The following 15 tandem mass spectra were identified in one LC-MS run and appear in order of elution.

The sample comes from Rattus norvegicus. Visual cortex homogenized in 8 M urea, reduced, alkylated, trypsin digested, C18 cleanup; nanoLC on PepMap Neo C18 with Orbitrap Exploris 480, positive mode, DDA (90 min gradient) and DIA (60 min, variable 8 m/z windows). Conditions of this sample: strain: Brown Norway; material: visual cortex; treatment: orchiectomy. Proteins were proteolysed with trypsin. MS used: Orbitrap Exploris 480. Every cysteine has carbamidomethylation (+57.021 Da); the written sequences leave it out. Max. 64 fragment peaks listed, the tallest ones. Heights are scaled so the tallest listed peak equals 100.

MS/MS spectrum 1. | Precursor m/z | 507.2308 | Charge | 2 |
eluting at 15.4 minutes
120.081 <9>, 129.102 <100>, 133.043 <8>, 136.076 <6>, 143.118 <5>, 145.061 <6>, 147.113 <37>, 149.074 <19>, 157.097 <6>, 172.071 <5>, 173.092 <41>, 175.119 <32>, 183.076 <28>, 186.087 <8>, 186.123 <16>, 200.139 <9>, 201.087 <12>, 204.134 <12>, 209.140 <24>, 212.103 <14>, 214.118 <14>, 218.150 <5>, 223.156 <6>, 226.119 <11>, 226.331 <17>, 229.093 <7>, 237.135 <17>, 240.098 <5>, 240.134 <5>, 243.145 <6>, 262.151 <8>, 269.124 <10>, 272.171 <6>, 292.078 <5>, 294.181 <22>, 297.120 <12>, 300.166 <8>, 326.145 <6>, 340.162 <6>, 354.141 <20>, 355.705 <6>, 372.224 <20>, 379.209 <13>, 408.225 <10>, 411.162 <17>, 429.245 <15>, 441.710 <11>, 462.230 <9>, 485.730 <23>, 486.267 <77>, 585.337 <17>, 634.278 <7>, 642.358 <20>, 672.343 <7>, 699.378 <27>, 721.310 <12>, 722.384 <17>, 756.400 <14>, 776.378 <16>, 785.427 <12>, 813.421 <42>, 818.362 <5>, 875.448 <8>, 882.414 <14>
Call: MCGKEFNK
Probability correct: 0.90
Peak assignments: 129.10 is y1-H2O, 147.11 is y1, 722.38 is y6, 882.41 is y7, 441.71 is y7 2+, 408.23 is y3, 120.08 is Imm-F, 133.04 is Imm-C(cam), 243.15 is y2-H2O, 292.08 is b2
Apparently also in the isolation window: EAGGGGVGGPGAK, charge 2, m/z 507.25; its peaks: 201.09 is b2, 218.15 is y2, 372.22 is y4, 429.25 is y5, 486.27 is y6, 585.34 is y7, 642.36 is y8, 699.38 is y9, 756.40 is y10, 813.42 is y11

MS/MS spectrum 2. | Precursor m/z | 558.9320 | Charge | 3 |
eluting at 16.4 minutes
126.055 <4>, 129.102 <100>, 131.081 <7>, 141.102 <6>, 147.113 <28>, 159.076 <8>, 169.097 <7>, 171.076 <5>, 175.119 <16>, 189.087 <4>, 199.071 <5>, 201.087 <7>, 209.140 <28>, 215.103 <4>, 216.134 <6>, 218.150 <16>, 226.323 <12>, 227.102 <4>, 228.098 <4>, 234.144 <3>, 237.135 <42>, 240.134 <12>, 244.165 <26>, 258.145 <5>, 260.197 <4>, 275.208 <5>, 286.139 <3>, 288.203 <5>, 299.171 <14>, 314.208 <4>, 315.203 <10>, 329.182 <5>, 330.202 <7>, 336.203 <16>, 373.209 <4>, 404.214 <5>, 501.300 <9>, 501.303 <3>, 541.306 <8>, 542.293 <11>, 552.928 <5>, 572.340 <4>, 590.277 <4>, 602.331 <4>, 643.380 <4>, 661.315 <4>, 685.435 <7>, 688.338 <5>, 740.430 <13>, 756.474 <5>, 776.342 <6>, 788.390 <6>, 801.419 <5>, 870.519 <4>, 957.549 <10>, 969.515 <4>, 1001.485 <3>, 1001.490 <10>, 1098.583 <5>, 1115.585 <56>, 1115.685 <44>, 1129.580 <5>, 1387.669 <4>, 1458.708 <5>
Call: ESAEEKPKDAADGEAK
Probability correct: 0.99
Peak assignments: 129.10 is y1-H2O, 147.11 is y1, 218.15 is y2, 1001.49 is y10, 776.34 is y8, 1129.58 is y11, 199.07 is b2-H2O, 552.93 is parent-H2O 3+, 329.18 is y3-H2O, 404.21 is y4, 1458.71 is y14, 1387.67 is y13, 189.09 is a2, 661.32 is y7, 590.28 is y6

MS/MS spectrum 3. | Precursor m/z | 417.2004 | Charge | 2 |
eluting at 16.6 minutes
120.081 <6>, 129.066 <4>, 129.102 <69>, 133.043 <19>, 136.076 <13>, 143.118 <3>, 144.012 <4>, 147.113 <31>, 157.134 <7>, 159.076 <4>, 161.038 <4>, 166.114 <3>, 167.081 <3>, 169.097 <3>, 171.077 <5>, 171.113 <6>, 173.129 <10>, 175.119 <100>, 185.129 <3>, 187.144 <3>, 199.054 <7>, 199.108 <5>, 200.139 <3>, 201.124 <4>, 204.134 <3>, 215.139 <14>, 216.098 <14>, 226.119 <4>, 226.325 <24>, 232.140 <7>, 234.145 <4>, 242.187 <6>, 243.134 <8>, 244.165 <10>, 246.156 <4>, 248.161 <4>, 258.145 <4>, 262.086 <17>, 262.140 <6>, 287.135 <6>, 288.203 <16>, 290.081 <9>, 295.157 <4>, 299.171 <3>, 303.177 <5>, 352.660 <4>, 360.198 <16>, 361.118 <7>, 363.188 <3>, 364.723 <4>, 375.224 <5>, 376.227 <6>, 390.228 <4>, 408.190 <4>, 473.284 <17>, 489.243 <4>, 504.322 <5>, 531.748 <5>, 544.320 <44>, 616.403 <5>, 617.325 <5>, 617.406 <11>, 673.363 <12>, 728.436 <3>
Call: CEAINAR
Probability correct: 0.99
Peak assignments: 175.12 is y1, 544.32 is y5, 133.04 is a1, 473.28 is y4, 262.09 is a2, 360.20 is y3, 673.36 is y6, 290.08 is b2, 361.12 is b3, 246.16 is y2, 299.17 is int(AIN)

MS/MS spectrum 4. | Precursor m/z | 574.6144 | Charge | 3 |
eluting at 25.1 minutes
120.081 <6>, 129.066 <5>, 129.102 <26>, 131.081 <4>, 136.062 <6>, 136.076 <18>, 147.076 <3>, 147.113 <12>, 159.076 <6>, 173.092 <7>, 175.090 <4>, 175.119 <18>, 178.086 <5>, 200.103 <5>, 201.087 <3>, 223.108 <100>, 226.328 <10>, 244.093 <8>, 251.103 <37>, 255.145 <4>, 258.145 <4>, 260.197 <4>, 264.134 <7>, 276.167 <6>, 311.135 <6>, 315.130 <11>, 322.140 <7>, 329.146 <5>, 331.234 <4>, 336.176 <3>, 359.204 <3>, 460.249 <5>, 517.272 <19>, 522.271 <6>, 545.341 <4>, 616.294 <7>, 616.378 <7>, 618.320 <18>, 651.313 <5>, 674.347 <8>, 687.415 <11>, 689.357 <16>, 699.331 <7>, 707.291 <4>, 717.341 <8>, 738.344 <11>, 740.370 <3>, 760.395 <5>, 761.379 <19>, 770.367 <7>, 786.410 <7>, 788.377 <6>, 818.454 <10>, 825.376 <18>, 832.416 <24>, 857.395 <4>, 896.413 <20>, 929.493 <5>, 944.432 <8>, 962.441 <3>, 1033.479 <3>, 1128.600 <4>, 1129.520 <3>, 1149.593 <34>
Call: KGSDEVTASSAATGTSPR
Probability correct: 0.99
Peak assignments: 517.27 is y5, 175.12 is y1, 618.32 is y6, 689.36 is y7, 717.34 is b7, 944.43 is b10-H2O, 770.37 is b8-H2O, 699.33 is b7-H2O, 616.29 is b6, 788.38 is b8, 760.40 is y8, 460.25 is y4, 255.15 is b3-H2O, 857.40 is b9-H2O, 962.44 is b10, 1033.48 is b11, 359.20 is y3, 336.18 is y7-H2O 2+
Apparently also in the isolation window: SYASSETM[Oxidation]VR, charge 2, m/z 573.76; its peaks: 251.10 is b2, 322.14 is b3, 522.27 is y4, 651.31 is y5, 738.34 is y6, 825.38 is y7, 896.41 is y8

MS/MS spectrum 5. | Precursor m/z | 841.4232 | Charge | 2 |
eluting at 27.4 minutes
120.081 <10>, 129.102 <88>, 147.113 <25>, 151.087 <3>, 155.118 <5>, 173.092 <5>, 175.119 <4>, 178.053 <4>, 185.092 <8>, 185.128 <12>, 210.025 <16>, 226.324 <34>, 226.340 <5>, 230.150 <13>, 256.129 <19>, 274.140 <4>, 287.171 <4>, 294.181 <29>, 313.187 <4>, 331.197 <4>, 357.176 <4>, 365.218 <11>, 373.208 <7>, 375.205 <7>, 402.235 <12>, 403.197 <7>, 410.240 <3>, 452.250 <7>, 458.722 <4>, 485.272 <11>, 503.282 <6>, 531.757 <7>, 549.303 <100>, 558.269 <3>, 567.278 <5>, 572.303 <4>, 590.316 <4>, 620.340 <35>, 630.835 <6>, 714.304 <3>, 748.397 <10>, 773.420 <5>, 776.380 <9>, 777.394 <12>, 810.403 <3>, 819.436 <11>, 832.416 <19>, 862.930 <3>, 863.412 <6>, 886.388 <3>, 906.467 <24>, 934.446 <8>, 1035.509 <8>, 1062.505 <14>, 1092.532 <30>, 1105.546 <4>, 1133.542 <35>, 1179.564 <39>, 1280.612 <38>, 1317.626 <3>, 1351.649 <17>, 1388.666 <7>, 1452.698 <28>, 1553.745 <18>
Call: KTTATSGESAQAPSAFK
Probability correct: 0.99
Peak assignments: 549.30 is y5, 129.10 is y1-H2O, 1179.56 is y12, 1280.61 is y13, 1133.54 is b12, 620.34 is y6, 1092.53 is y11, 294.18 is y2, 1452.70 is y15, 147.11 is y1, 906.47 is y9, 256.13 is int(APS), 832.42 is parent-H2O 2+, 1553.75 is y16, 1351.65 is y14, 1062.51 is b11, 230.15 is b2, 402.24 is b4, 365.22 is y3, 485.27 is b5-H2O, 819.44 is y8, 748.40 is y7, 120.08 is Imm-F, 776.38 is b8, 185.09 is int(PS), 1035.51 is y10, 934.45 is b10, 403.20 is int(PSAF), 452.25 is y4, 1388.67 is b15, 531.76 is b11 2+, 503.28 is b5, 863.41 is b9, 567.28 is b12 2+, 173.09 is int(TA), 572.30 is b6-H2O, 590.32 is b6, 458.72 is b10-H2O 2+, 313.19 is b3-H2O, 274.14 is int(TTA), 331.20 is b3, 1105.55 is a12, 1317.63 is b14, 558.27 is b12-H2O 2+

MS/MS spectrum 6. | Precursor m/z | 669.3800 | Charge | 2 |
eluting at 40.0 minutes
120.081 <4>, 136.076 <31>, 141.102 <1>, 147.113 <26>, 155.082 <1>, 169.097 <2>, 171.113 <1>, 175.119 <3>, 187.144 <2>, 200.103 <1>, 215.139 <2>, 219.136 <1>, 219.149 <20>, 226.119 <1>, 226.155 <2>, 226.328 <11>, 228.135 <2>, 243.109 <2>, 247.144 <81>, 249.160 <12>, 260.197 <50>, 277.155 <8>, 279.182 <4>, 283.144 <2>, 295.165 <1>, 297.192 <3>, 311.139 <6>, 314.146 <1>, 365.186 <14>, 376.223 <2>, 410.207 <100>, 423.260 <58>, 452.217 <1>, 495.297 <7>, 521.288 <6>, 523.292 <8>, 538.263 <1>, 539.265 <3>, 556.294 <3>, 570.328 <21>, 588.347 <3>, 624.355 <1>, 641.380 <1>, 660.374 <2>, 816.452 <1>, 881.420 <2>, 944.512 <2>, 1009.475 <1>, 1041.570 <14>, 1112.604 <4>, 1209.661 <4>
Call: KPAPGALDVSLNR
Probability correct: 0.90
Peak assignments: 1041.57 is y10, 521.29 is y10 2+, 279.18 is b3-H2O, 1209.66 is y12, 1112.60 is y11, 297.19 is b3, 588.35 is y5, 175.12 is y1, 944.51 is y9, 226.16 is b2, 660.37 is parent-H2O 2+, 816.45 is y7

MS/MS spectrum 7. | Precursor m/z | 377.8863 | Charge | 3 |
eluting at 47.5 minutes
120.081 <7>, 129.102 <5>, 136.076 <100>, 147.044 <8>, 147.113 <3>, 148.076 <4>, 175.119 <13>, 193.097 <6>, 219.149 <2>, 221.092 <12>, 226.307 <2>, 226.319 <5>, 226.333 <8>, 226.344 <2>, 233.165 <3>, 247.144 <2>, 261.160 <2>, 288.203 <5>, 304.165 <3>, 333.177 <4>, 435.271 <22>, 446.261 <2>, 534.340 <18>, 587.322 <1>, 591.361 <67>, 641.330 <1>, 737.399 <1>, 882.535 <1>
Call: MKIVDVIGEK
Probability correct: 0.90
Peak assignments: 129.10 is y1-H2O, 333.18 is y3, 147.11 is y1, 446.26 is y4, 587.32 is b5

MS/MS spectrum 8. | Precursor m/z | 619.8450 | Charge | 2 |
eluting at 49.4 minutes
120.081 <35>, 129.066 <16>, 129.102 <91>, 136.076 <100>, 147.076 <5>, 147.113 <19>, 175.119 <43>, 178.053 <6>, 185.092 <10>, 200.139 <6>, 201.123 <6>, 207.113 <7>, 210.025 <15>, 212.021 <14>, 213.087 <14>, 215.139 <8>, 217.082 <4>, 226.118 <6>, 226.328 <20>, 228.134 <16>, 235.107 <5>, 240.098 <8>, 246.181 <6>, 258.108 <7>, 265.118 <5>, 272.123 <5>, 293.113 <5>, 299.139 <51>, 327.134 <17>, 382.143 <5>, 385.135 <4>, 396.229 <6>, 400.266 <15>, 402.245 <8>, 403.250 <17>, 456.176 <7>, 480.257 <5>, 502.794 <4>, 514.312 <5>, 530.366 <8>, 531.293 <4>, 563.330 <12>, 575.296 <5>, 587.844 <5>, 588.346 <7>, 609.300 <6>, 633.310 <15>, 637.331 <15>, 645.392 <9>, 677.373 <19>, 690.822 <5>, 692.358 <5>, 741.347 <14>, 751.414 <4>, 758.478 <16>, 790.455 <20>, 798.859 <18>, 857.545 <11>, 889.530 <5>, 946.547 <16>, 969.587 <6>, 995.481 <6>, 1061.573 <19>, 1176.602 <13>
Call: FSM[Oxidation]VIDKGVVK
Probability correct: 0.90
Peak assignments: 129.10 is y1-H2O, 120.08 is Imm-F, 147.11 is y1, 758.48 is y7, 857.55 is y8, 645.39 is y6, 530.37 is y5, 207.11 is a2, 246.18 is y2, 235.11 is b2, 382.14 is b3, 587.84 is parent-CH4SO 2+, 502.79 is y9 2+

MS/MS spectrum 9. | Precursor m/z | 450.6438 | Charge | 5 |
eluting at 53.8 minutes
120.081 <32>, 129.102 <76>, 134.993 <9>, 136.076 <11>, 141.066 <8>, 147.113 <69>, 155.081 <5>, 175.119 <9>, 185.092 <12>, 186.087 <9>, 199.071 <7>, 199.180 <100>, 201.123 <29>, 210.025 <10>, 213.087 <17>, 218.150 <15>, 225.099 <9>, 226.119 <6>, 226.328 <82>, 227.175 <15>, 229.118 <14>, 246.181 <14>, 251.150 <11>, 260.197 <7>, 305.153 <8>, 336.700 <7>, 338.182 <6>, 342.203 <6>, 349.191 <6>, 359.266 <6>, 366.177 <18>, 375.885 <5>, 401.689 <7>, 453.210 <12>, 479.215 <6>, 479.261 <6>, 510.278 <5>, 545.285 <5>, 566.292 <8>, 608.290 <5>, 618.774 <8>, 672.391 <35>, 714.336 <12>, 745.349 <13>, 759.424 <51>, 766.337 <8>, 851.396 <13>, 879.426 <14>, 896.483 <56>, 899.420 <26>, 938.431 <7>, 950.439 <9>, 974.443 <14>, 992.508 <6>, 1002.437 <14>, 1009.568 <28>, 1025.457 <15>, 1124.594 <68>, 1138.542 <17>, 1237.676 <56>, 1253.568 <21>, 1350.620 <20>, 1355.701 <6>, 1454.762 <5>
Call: ANVDKPGLVDDFKNKYNALK
Probability correct: 0.90
Peak assignments: 129.10 is y1-H2O, 147.11 is y1, 120.08 is Imm-F, 136.08 is Imm-Y, 186.09 is b2, 260.20 is y2, 992.51 is b10-NH3, 1355.70 is y11, 1454.76 is y12, 375.89 is y9 3+

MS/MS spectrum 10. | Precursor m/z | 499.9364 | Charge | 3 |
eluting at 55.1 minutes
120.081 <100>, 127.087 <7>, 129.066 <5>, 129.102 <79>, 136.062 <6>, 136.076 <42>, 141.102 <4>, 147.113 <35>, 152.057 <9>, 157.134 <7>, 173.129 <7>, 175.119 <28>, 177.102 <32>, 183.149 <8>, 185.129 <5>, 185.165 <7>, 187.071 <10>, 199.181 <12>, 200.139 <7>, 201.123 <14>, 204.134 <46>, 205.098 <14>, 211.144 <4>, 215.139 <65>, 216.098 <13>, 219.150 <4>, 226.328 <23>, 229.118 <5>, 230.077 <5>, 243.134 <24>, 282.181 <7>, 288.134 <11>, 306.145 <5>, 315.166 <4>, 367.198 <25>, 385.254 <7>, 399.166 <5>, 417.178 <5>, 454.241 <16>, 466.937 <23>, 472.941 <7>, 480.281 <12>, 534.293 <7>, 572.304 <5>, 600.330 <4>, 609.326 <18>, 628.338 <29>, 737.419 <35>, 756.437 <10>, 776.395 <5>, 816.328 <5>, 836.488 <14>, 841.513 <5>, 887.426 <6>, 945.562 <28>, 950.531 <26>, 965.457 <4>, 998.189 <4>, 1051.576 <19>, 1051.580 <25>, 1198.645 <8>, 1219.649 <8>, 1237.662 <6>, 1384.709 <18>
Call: IEGFTNVKELYGK
Probability correct: 0.99
Peak assignments: 120.08 is Imm-F, 129.10 is y1-H2O, 215.14 is a2, 204.13 is y2, 136.08 is Imm-Y, 147.11 is y1, 737.42 is y6, 177.10 is int(GF-CO), 628.34 is y11 2+, 950.53 is y8, 1051.58 is y9, 367.20 is y3, 243.13 is b2, 1384.71 is y12, 609.33 is y5, 205.10 is int(GF), 836.49 is y7, 216.10 is int(TN), 480.28 is y4, 288.13 is int(GFT-H2O), 187.07 is int(EG), 1198.65 is y10, 534.29 is int(KELY), 1237.66 is y11-H2O, 306.15 is int(GFT), 315.17 is int(TNV)

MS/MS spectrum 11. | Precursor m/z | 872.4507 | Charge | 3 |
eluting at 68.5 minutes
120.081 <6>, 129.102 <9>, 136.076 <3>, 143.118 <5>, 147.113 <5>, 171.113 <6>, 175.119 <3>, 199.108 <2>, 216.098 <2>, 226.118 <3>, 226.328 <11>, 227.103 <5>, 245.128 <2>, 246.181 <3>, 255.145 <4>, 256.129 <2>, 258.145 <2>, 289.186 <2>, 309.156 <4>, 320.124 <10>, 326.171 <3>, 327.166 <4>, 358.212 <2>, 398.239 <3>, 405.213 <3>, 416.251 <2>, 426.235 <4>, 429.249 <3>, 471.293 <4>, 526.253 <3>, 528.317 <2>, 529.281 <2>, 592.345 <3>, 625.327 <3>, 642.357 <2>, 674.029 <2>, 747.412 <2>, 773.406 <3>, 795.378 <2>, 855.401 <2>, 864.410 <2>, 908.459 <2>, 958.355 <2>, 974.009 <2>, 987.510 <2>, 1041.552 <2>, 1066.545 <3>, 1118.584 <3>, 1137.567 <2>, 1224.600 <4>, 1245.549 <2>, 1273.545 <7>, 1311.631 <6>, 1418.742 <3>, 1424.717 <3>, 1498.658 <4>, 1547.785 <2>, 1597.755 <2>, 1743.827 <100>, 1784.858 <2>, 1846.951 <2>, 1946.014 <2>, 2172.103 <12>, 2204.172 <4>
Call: GLSSVPEVAEVETTTKADQGLDVAAK
Probability correct: 0.90
Peak assignments: 2172.10 is y21, 129.10 is y1-H2O, 171.11 is b2, 143.12 is a2, 147.11 is y1, 327.17 is b4-H2O, 426.24 is b5-H2O, 1418.74 is y14, 1547.79 is y15, 289.19 is y3, 1946.01 is y19, 1846.95 is y18, 987.51 is y10, 258.15 is b3

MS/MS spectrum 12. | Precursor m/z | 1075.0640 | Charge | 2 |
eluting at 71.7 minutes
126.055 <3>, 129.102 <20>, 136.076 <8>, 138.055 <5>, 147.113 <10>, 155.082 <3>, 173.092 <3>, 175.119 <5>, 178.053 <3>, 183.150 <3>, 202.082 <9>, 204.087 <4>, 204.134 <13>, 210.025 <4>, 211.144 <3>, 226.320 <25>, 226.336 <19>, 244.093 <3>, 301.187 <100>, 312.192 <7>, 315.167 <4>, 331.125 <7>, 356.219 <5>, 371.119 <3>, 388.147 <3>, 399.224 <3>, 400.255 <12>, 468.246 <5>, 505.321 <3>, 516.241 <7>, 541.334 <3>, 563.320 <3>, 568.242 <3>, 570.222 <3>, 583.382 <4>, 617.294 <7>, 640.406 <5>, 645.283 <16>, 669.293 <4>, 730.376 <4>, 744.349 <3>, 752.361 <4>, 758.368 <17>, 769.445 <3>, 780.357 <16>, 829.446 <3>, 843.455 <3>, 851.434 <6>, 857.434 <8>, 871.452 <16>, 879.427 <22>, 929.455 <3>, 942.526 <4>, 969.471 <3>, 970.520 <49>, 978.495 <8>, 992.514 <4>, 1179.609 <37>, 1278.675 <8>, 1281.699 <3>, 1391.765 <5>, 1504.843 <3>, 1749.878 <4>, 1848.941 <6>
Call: SNEGKELLVPLTSSMYVPGK
Probability correct: 0.99
Peak assignments: 301.19 is y3, 970.52 is b9, 1179.61 is y11, 129.10 is y1-H2O, 758.37 is b7, 871.45 is b8, 645.28 is b6, 204.13 is y2, 400.26 is y4, 147.11 is y1, 202.08 is b2, 136.08 is Imm-Y, 1278.68 is y12, 516.24 is b5, 617.29 is int(PLTSSM), 331.13 is b3, 312.19 is int(PLT), 1848.94 is b17, 1391.77 is y13, 356.22 is int(ELL), 942.53 is a9, 730.38 is a7, 315.17 is int(EGK), 1749.88 is b16, 399.22 is int(PLTS), 843.46 is a8, 371.12 is b4-NH3, 155.08 is int(PG), 563.32 is y5, 183.15 is int(PL-CO), 388.15 is b4, 211.14 is int(PL), 1504.84 is y14, 969.47 is y9, 244.09 is int(NE), 1281.70 is b12

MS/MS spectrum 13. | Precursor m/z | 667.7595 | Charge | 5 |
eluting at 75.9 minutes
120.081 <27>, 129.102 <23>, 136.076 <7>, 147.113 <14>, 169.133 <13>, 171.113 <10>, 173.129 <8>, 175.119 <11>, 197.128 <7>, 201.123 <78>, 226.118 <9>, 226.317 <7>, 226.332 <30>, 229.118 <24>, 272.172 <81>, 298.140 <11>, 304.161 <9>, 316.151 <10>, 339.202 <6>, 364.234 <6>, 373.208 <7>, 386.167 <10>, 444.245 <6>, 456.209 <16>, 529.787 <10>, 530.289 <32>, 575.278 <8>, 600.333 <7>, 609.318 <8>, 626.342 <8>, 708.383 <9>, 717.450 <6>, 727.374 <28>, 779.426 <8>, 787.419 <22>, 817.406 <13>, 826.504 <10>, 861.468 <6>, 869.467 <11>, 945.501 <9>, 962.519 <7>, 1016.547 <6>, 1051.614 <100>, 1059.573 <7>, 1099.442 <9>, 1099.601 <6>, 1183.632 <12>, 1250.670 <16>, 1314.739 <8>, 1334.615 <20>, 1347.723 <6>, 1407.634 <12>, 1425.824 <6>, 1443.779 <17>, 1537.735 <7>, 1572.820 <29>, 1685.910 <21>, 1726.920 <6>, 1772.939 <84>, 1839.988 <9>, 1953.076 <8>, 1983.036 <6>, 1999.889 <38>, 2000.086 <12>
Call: ILHGGMVAQQGLLHVGDIIKEVNGQPVGSDPR
Probability correct: 0.90
Peak assignments: 272.17 is y2, 727.37 is y7, 175.12 is y1, 708.38 is b7, 1839.99 is b18, 1953.08 is b19, 779.43 is b8, 609.32 is b6, 364.23 is b3, 1726.92 is b17
Apparently also in the isolation window: DLSLEEIQKKLEAAEER, charge 3, m/z 667.69; its peaks: 229.12 is b2, 304.16 is y2, 316.15 is b3, 575.28 is y5, 817.41 is y7, 945.50 is y8, 1314.74 is y11, 1443.78 is y12, 1572.82 is y13, 1685.91 is y14, 1772.94 is y15

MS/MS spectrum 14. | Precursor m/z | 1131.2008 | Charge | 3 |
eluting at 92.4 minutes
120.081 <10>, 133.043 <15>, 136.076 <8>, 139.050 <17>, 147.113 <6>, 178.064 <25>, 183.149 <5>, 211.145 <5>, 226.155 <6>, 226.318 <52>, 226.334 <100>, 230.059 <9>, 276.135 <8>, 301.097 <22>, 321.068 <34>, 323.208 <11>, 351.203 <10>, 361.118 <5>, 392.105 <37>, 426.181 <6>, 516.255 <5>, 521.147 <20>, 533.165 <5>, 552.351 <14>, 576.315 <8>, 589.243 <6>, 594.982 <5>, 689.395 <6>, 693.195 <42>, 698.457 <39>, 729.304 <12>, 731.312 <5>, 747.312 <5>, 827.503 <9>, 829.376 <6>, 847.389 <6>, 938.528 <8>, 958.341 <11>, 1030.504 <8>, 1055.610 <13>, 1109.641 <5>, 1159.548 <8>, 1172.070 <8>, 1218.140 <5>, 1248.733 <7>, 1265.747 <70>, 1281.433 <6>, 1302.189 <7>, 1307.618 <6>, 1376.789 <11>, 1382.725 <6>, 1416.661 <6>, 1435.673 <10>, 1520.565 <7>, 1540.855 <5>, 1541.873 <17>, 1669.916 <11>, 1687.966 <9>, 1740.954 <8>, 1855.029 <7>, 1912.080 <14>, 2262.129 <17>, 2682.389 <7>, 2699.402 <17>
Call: CCAEGDPPACYGTVLAEFQPLVEEPKNLVK
Probability correct: 0.90
Peak assignments: 1265.75 is y11, 693.20 is b6, 698.46 is y6, 392.11 is b3, 321.07 is b2, 521.15 is b4, 2699.40 is y24, 133.04 is a1, 552.35 is int(PKNLV), 1055.61 is y9, 1669.92 is y14, 958.34 is b9, 1376.79 is y12-NH3, 120.08 is Imm-F, 827.50 is y7, 1740.95 is y15, 938.53 is y8-H2O, 136.08 is Imm-Y, 276.14 is int(FQ), 2682.39 is y24-NH3, 1248.73 is y11-NH3, 1520.57 is b14-H2O, 426.18 is int(PPAC), 589.24 is int(PPACY), 1281.43 is b11, 226.16 is int(PK), 147.11 is y1, 183.15 is int(PL-CO), 361.12 is int(CAE), 211.15 is int(PL)

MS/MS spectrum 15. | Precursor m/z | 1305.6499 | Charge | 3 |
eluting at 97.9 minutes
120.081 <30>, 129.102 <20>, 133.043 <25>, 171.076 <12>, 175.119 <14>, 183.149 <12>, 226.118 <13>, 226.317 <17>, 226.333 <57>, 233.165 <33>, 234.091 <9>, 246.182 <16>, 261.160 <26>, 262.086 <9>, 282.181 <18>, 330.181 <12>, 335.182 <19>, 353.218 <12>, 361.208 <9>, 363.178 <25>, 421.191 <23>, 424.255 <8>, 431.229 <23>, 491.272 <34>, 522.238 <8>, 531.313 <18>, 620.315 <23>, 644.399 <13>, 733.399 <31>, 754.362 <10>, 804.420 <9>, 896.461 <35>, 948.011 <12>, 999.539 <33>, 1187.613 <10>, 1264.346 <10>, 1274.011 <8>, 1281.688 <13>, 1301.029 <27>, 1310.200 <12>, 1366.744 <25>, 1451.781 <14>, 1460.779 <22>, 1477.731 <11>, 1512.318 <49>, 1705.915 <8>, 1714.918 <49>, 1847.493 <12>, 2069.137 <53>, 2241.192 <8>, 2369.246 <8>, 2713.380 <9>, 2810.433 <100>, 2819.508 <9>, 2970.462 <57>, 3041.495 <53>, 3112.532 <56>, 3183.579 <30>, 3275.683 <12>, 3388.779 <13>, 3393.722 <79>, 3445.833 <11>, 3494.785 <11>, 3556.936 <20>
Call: FLCTPLAAACPSGAEQGDAAGERAELLLLQSTAEQLR
Probability correct: 0.90
Peak assignments: 2810.43 is y27, 3393.72 is y33, 2970.46 is y28, 3112.53 is y30, 3041.50 is y29, 2069.14 is y19, 233.17 is a2, 3183.58 is y31, 120.08 is Imm-F, 261.16 is b2, 133.04 is Imm-C(cam), 421.19 is b3, 282.18 is int(PLA), 175.12 is y1, 353.22 is int(PLAA), 3494.79 is y34, 262.09 is int(CT), 2713.38 is y26, 234.09 is int(CT-CO), 804.42 is y7, 2241.19 is y21, 522.24 is b4, 424.26 is int(PLAAA), 2369.25 is y22